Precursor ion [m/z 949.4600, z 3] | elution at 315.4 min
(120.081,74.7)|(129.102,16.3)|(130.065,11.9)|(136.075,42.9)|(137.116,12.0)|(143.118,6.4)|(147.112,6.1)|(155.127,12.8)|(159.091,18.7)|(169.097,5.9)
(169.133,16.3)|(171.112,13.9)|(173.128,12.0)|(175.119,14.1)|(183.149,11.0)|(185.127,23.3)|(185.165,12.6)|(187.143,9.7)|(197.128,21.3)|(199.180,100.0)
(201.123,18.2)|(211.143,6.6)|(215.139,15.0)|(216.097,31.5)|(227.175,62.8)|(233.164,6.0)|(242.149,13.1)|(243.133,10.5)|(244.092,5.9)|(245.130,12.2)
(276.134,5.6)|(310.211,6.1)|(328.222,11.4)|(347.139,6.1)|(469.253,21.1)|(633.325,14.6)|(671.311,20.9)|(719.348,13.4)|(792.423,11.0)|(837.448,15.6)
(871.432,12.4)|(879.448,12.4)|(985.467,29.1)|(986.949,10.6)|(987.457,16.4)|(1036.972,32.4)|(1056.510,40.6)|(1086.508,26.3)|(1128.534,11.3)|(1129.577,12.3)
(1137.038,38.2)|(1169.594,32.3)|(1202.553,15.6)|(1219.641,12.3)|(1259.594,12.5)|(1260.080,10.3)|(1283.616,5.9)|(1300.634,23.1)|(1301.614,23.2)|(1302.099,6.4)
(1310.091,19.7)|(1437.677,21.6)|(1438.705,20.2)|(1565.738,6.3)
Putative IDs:
1. LLTNMTVTNEYQHMLANSISDFFR with an M+1 precursor (0.90)
PTMs: none
Formula: C125H193N33O39S2
Explained intensity: 71%
Assignments: 120.081 = imm(F), 136.075 = imm(Y), 173.128 = int. TV-CO, 175.119 = y1+, 185.127 = int. LA, 187.143 = int. LT-CO, 197.128 = int. LT-H2O, 199.180 = a2+, 201.123 = int. TV, 215.139 = int. LT, 216.097 = int. TN, 227.175 = b2+, 244.092 = int. NE, 245.130 = int. ML, 310.211 = b3-H2O+, 328.222 = b3+, 347.139 = int. TNM, 469.253 = y3+, 671.311 = y5+, 719.348 = y12++, 871.432 = y7+, 985.467 = y8+, 1036.972 = y17++, 1056.510 = y9+, 1086.508 = y18++, 1128.534 = y19-NH3++, 1137.038 = y19++, 1169.594 = y10+, 1202.553 = y20++, 1259.594 = y21++, 1283.616 = y11-NH3+, 1300.634 = y11+, 1310.091 = y22++, 1437.677 = y12+, 1565.738 = y13+

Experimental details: The sample under study is from Homo sapiens. Protease for the digest: trypsin. Peptides were fragmented with HCD.